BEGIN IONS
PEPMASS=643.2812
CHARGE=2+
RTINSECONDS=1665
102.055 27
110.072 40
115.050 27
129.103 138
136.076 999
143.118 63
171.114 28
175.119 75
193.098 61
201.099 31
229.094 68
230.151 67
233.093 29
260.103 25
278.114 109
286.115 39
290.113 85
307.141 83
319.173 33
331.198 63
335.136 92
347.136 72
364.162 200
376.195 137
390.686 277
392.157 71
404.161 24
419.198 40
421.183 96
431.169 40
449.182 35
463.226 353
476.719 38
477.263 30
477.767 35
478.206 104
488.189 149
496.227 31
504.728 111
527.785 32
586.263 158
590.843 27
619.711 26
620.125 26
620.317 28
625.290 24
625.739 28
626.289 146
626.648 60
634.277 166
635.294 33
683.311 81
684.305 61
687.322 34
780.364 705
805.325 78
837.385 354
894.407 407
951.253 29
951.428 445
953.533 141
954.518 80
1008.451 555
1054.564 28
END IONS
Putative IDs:
1. GGYGGGGPGYSGGSR | 99%
Molecular formula: C53H76N18O20; Calculated monoisotopic mass: 1284.5483 Da; Source protein: Heterogeneous nuclear ribonucleoprotein A1 (HNRNPA1, P09651); Protein positions: 251-265; Protein's organism: Homo sapiens; Observed mass: 1284.548 Da; Residues the ladder does not order: G13-S14
Interpreted peaks:
| m/z | ion |
|---|---|
| 115.050 | b2 |
| 136.076 | imm(Y) |
| 175.119 | y1 |
| 229.094 | int. GGGG |
| 260.103 | b3-H2O |
| 278.114 | b3 |
| 307.141 | a4 |
| 319.173 | y3 |
| 335.136 | b4 |
| 364.162 | a5 |
| 376.195 | y4 |
| 390.686 | y8^2 |
| 392.157 | b5 |
| 419.198 | y9^2 |
| 421.183 | a6 |
| 431.169 | b6-H2O |
| 449.182 | b6 |
| 463.226 | y5 |
| 488.189 | b7-H2O |
| 504.728 | y12^2 |
| 586.263 | y13^2 |
| 626.289 | y6 |
| 634.277 | prec-H2O^2 |
| 683.311 | y7 |
| 780.364 | y8 |
| 805.325 | b10-H2O |
| 837.385 | y9 |
| 894.407 | y10 |
| 951.428 | y11 |
| 1008.451 | y12 |

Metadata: Taxon: Homo sapiens. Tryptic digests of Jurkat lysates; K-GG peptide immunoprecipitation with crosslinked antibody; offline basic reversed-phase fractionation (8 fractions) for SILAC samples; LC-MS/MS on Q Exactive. Sample conditions: extract: K-GG peptide immunoprecipitation; treatment: none. Tandem mass spectra were obtained by HCD.